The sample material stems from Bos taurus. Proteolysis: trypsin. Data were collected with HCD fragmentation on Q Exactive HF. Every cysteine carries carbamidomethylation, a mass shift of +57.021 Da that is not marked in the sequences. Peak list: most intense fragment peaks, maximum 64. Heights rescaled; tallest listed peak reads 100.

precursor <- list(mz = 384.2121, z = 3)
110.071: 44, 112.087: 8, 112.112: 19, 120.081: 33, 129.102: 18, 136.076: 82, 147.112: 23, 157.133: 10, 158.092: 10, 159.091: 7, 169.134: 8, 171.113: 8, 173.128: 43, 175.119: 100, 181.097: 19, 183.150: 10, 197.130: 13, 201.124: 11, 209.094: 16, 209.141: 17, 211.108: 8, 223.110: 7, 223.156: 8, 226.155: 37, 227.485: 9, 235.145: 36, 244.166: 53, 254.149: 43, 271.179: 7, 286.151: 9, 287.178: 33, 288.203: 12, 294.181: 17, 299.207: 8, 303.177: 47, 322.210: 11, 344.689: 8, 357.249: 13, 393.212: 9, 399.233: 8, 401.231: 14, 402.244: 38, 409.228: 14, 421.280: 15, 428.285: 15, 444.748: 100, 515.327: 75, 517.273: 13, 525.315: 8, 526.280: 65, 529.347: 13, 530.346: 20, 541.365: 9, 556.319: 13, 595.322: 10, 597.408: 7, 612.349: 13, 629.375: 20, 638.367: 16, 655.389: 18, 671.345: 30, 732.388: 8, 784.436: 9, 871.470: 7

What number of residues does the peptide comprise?
It contains 9 residues.

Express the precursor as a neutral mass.
1149.614 Da; that is (m/z − 1.00728) times 3.

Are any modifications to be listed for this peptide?
Negative.

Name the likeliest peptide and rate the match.
1. VYSLDEIRR, 99%

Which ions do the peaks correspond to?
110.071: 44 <n/a>, 112.087: 8 <immonium R-NH3>, 112.112: 19 <n/a>, 120.081: 33 <n/a>, 129.102: 18 <n/a>, 136.076: 82 <immonium Y>, 147.112: 23 <n/a>, 157.133: 10 <n/a>, 158.092: 10 <y1-NH3+>, 159.091: 7 <n/a>, 169.134: 8 <n/a>, 171.113: 8 <n/a>, 173.128: 43 <n/a>, 175.119: 100 <y1+>, 181.097: 19 <n/a>, 183.150: 10 <n/a>, 197.130: 13 <n/a>, 201.124: 11 <n/a>, 209.094: 16 <n/a>, 209.141: 17 <n/a>, 211.108: 8 <n/a>, 223.110: 7 <n/a>, 223.156: 8 <n/a>, 226.155: 37 <n/a>, 227.485: 9 <n/a>, 235.145: 36 <a2+>, 244.166: 53 <n/a>, 254.149: 43 <n/a>, 271.179: 7 <n/a>, 286.151: 9 <n/a>, 287.178: 33 <y4++>, 288.203: 12 <n/a>, 294.181: 17 <n/a>, 299.207: 8 <n/a>, 303.177: 47 <n/a>, 322.210: 11 <n/a>, 344.689: 8 <y5++>, 357.249: 13 <n/a>, 393.212: 9 <n/a>, 399.233: 8 <internal EIR>, 401.231: 14 <y6++>, 402.244: 38 <n/a>, 409.228: 14 <n/a>, 421.280: 15 <n/a>, 428.285: 15 <n/a>, 444.748: 100 <y7++>, 515.327: 75 <n/a>, 517.273: 13 <y8-H2O++>, 525.315: 8 <n/a>, 526.280: 65 <y8++>, 529.347: 13 <n/a>, 530.346: 20 <n/a>, 541.365: 9 <n/a>, 556.319: 13 <y4-NH3+>, 595.322: 10 <n/a>, 597.408: 7 <n/a>, 612.349: 13 <n/a>, 629.375: 20 <n/a>, 638.367: 16 <n/a>, 655.389: 18 <n/a>, 671.345: 30 <y5-NH3+>, 732.388: 8 <n/a>, 784.436: 9 <y6-NH3+>, 871.470: 7 <y7-NH3+>

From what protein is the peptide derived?
DNA replication licensing factor MCM6 (MCM6, Q2KIZ8), residues 566 to 574.

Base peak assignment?
m/z 444.748: y7++, the last 7 residues (SLDEIRR), charge 2+.

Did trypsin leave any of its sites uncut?
Missed cleavage count: 1; located after R8.